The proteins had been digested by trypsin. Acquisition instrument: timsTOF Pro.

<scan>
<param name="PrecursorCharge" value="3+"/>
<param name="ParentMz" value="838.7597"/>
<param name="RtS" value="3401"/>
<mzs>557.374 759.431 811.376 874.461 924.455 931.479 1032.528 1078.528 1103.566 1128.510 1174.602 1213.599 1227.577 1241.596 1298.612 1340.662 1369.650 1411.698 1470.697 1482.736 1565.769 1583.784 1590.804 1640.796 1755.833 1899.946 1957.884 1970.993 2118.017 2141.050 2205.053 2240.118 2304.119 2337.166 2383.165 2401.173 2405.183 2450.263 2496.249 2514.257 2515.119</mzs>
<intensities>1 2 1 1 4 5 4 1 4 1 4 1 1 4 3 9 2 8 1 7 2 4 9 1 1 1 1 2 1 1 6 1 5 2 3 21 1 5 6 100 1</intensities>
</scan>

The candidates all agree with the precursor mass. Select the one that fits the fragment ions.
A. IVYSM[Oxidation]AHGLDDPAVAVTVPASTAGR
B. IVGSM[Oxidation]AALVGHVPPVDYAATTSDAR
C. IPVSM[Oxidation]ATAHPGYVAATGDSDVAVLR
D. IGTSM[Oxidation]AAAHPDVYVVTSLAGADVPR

Answer: C

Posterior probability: 0.99
Marked peaks: 557.374 (y5), 759.431 (y7), 874.461 (y8), 924.455 (b9), 931.479 (y9), 1032.528 (y10), 1078.528 (b11), 1103.566 (y11), 1174.602 (y12), 1213.599 (a12), 1241.596 (b12), 1340.662 (b13), 1411.698 (b14), 1482.736 (b15), 1565.769 (b16-H2O), 1583.784 (b16), 1590.804 (y16), 1640.796 (b17), 1755.833 (b18), 1899.946 (y19), 1957.884 (b20), 1970.993 (y20), 2118.017 (y21), 2141.050 (y22-CH4SO), 2205.053 (y22), 2240.118 (y23-CH4SO), 2304.119 (y23), 2337.166 (y24-CH4SO), 2383.165 (y24-H2O), 2401.173 (y24), 2514.257 (precursor)